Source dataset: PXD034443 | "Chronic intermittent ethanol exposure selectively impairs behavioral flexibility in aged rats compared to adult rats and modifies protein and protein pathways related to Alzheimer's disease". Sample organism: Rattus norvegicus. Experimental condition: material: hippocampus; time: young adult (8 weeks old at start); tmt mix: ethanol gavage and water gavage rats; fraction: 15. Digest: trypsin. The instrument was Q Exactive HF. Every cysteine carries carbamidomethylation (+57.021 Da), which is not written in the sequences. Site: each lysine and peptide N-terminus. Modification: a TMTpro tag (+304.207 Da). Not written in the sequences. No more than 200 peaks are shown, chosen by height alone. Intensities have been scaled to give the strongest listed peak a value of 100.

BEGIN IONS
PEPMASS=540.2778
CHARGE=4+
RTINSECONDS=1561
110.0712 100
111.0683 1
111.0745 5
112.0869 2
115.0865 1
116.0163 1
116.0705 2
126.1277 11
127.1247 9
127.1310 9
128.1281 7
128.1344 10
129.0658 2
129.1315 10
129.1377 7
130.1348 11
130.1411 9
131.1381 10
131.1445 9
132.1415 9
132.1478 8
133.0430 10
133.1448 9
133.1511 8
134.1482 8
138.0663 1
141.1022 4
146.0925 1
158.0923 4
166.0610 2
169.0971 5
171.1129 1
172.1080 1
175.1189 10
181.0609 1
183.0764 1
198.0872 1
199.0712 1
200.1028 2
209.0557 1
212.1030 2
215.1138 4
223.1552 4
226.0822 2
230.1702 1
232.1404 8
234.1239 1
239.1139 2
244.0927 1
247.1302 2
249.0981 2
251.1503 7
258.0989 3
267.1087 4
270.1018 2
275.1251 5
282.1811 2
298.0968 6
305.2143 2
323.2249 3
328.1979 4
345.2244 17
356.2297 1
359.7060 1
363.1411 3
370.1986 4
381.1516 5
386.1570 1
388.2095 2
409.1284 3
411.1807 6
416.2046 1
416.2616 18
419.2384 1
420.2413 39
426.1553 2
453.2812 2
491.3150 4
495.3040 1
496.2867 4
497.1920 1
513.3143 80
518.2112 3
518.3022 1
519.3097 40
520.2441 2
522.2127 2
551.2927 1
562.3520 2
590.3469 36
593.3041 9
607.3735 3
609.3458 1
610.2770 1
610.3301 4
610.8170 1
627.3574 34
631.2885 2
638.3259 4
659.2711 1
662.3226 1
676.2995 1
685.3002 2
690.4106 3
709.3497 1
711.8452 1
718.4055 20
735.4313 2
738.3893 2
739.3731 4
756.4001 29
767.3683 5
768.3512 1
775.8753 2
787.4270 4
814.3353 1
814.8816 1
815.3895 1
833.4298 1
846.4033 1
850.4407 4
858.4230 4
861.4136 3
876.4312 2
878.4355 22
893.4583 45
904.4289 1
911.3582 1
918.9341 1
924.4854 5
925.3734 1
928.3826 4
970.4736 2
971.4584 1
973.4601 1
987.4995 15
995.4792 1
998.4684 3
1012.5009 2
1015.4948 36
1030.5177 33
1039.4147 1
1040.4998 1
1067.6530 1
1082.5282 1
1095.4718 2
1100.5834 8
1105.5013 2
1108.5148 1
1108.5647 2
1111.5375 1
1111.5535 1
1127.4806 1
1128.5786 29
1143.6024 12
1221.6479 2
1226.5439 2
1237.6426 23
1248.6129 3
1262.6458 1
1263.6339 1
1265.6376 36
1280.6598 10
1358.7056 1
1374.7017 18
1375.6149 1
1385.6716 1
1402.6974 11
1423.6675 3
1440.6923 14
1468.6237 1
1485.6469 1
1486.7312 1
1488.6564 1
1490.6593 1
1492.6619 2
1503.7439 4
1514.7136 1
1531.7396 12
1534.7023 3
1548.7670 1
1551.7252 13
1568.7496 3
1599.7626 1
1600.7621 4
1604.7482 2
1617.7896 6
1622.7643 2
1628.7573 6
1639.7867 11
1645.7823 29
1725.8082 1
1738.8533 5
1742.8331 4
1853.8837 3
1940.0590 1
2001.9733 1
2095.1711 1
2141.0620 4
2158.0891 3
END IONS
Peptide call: DVAQCHLHHENPALGR (confidence 99%)
PTMs: only the fixed ones
Chemical formula: C85[13C]7H145N29[15N]2O27S
Calculated monoisotopic mass: 2157.0822 Da
Precursor error: -0.1 ppm
Backbone bonds with an ion: 15 of 15
Precursor neutral mass: 2157.082 Da
Order not fixed by the main ion series: none
Interpreted peaks: imm(H) = 110.0712, imm(H) 13C = 111.0745, imm(R-NH3) = 112.0869, reporter = 126.1277, reporter = 127.1247, reporter = 127.1310, reporter = 128.1281, reporter = 128.1344, reporter = 129.1315, reporter = 129.1377, reporter = 130.1348, reporter = 130.1411, reporter = 131.1381, reporter = 131.1445, reporter = 132.1415, reporter = 132.1478, imm(C(cam)) = 133.0430, reporter = 133.1448, reporter = 133.1511, reporter = 134.1482, internal-PA-CO = 141.1022, y1-NH3 = 158.0923, internal-PA = 169.0971, internal-VA = 171.1129, internal-AQ-CO = 172.1080, y1 = 175.1189, internal-AQ = 200.1028, internal-NP = 212.1030, y2-NH3 = 215.1138, internal-HL-CO = 223.1552, internal-EN-H2O = 226.0822, y2 = 232.1404, internal-HE-CO = 239.1139, internal-EN = 244.0927, internal-HH-CO = 247.1302, internal-HE-H2O = 249.0981, internal-HL = 251.1503, internal-HE = 267.1087, internal-CH-CO = 270.1018, internal-HH = 275.1251, internal-PAL = 282.1811, internal-CH = 298.0968, whole tag = 305.2143, y3-NH3 = 328.1979, y3 = 345.2244, internal-HEN-H2O = 363.1411, internal-HEN = 381.1516, internal-HLH = 388.2095, internal-CHL = 411.1807, y4 = 416.2616, b1 = 420.2413, internal-QCH = 426.1553, a2 = 491.3150, y5-NH3 = 496.2867, internal-AQCH = 497.1920, y5 = 513.3143, internal-HHEN = 518.2112, b2 = 519.3097, a3 = 562.3520, b3 = 590.3469, y6-NH3 = 610.3301, y6 = 627.3574, a4 = 690.4106, y12-H2O++ = 711.8452, b4 = 718.4055, y7-H2O = 738.3893, y7-NH3 = 739.3731, y7 = 756.4001, y13-H2O++ = 775.8753, b11-NH3++ = 814.8816, b11-NH3++ 13C = 815.3895, a5 = 850.4407, b5-NH3 = 861.4136, y8-NH3 = 876.4312, b5 = 878.4355, y8 = 893.4583, a6 = 987.4995, b6-NH3 = 998.4684, y9-H2O = 1012.5009, b6 = 1015.4948, y9 = 1030.5177, a7 = 1100.5834, b7-NH3 = 1111.5535, b7 = 1128.5786, y10 = 1143.6024, a8 = 1237.6426, b8-NH3 = 1248.6129, y11-H2O = 1262.6458, y11-NH3 = 1263.6339, b8 = 1265.6376, y11 = 1280.6598, a9 = 1374.7017, b9-NH3 = 1385.6716, b9 = 1402.6974, y12-NH3 = 1423.6675, y12 = 1440.6923, a10 = 1503.7439, b10-NH3 = 1514.7136, b10 = 1531.7396, y13-NH3 = 1551.7252, y13 = 1568.7496, a11 = 1617.7896, y14-NH3 = 1622.7643, b11-NH3 = 1628.7573, y14 = 1639.7867, b11 = 1645.7823, b12-NH3 = 1725.8082, y15 = 1738.8533, b12 = 1742.8331, precursor = 2158.0891